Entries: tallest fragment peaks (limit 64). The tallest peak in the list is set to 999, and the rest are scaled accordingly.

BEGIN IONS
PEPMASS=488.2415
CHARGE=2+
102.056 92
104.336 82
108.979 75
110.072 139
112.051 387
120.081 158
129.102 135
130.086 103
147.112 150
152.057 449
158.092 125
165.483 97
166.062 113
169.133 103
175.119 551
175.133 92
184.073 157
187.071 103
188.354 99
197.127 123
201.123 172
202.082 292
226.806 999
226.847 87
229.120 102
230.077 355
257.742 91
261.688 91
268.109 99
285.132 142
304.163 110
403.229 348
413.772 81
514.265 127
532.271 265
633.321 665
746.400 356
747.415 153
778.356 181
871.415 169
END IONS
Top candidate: NDLTEVER (secure)
Molecular formula: C39H66N12O17 | Monoisotopic mass: 974.4669 Da | Precursor mass error: +1.6 ppm | Stretches of unproven order: N1-D2
Peak assignments:
mz,ion
102.056,imm E
158.092,y_1-NH3
175.119,y_1
202.082,a_2
230.077,b_2
304.163,y_2
403.229,y_3
514.265,y_4-H2O
532.271,y_4
633.321,y_5
746.400,y_6

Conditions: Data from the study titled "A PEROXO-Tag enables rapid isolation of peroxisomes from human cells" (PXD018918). Sample species: Homo sapiens. Sample conditions: strain: HEK293T; material: whole-cell lysate; extract: none (whole-cell digest); pool: Control-PEROXO and HA-PEROXO cells combined, high pH fractionated. Protein cleavage by trypsin. Which instrument? Q Exactive HF-X.